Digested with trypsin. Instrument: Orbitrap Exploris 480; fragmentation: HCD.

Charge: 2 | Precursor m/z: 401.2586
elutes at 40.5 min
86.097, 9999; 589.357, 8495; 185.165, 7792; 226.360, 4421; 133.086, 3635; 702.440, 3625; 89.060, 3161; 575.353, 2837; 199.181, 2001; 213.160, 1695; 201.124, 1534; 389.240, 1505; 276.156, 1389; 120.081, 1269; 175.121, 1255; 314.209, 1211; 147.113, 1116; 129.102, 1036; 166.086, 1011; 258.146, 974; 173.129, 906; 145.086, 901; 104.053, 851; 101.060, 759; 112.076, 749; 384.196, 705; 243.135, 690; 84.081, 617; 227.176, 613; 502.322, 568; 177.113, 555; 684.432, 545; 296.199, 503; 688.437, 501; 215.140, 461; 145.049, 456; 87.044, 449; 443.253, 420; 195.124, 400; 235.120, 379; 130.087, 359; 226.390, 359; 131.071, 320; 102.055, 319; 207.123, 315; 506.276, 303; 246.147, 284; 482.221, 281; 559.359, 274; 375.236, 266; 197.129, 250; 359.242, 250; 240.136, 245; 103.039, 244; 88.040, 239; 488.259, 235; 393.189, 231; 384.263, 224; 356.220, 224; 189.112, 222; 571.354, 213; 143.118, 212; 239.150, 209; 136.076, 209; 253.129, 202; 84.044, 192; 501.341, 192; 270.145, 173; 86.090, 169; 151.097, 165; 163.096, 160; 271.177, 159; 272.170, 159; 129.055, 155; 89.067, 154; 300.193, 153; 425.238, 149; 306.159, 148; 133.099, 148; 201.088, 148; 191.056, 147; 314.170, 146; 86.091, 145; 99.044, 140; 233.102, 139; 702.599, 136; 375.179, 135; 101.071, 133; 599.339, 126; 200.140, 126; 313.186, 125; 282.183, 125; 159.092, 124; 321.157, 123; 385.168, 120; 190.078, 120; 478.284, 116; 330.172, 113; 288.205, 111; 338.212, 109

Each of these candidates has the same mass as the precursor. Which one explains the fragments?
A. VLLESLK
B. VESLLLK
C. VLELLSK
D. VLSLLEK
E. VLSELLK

Option D.

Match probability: 99%
Interpreted peaks: 84.044 E-H2O immonium | 84.081 K-NH3 immonium | 86.097 L/I immonium | 102.055 E immonium | 129.102 y1-H2O | 130.087 y1-NH3 | 147.113 y1 | 173.129 internal LS-CO | 185.165 a2 | 199.181 internal LL-CO | 201.124 internal LS | 213.160 b2 | 215.140 internal LE-CO | 227.176 internal LL | 243.135 internal LE | 258.146 y2-H2O | 276.156 y2 | 282.183 b3-H2O | 296.199 internal LSL-H2O | 300.193 b3 | 314.209 internal LSL | 356.220 internal LLE | 389.240 y3 | 443.253 internal SLLE | 502.322 y4 | 589.357 y5 | 684.432 y6-H2O | 702.440 y6